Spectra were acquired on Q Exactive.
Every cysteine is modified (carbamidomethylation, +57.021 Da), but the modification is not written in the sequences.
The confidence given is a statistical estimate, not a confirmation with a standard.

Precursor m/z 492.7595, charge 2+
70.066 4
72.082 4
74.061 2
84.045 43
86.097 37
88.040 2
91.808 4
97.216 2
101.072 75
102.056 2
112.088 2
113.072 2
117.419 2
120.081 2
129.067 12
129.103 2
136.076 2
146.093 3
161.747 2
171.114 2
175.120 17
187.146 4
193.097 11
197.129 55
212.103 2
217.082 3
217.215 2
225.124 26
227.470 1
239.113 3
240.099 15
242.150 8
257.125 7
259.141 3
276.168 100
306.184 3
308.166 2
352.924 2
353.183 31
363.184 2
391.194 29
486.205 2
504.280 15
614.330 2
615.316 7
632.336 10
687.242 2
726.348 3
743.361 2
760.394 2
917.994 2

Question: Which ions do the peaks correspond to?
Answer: 175.120: y1 +R, 276.168: y2 +T, 504.280: y4 +DI, 632.336: y5 +Q, 240.099: b2 +(pyro)-QQ, 353.183: b3 +L, 259.141: y2-NH3, 614.330: y5-H2O, 615.316: y5-NH3, 84.045: a1, 212.103: a2, 242.150: internal QL, 74.061: imm(T), 86.097: imm(L/I), 88.040: imm(D), 101.072: imm(Q), 112.088: imm(R-NH3)

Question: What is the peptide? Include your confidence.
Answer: (pyro)-QQLQDITR
Certainty: 95%